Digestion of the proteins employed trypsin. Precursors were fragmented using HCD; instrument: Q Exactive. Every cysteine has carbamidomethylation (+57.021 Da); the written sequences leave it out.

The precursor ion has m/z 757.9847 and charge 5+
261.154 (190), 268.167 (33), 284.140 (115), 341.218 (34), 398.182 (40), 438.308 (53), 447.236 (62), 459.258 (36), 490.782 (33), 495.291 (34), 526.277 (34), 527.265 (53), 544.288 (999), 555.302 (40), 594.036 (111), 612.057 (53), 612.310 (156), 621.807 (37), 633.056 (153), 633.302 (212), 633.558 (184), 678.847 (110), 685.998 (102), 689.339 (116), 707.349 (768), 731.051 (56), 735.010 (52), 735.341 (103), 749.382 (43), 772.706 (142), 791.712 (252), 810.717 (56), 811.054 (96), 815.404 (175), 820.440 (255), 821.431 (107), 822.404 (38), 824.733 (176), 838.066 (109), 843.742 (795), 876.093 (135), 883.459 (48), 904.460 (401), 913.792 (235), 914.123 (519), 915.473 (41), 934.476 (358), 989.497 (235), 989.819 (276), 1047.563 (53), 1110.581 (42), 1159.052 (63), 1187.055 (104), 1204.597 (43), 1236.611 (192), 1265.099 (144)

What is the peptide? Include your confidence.
VPLKHEYIENVGQCHNHM[+15.9949]IGVGPILNIYPWNK - 99%

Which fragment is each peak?
261.154 (y2); 447.236 (y3); 544.288 (y4); 707.349 (y5); 820.440 (y6); 934.476 (y7); 1047.563 (y8); 438.308 (b4); 490.782 (b8^2+); 555.302 (b9^2+); 685.998 (b17^3+); 735.010 (b18^3+); 772.706 (b19^3+); 1187.055 (b20^2+); 791.712 (b20^3+); 1236.611 (b21^2+); 824.733 (b21^3+); 1265.099 (b22^2+); 843.742 (b22^3+); 876.093 (b23^3+); 913.792 (b24^3+); 989.497 (b26^3+); 526.277 (y4-H2O); 527.265 (y4-NH3); 268.167 (int(GPI)); 284.140 (int(PW)); 341.218 (int(ILN)); 398.182 (int(PWN)); 735.341 (b18^3+ M+1); 914.123 (b24^3+ M+1)

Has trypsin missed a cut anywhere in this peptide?
Missed sites: 1, after K4.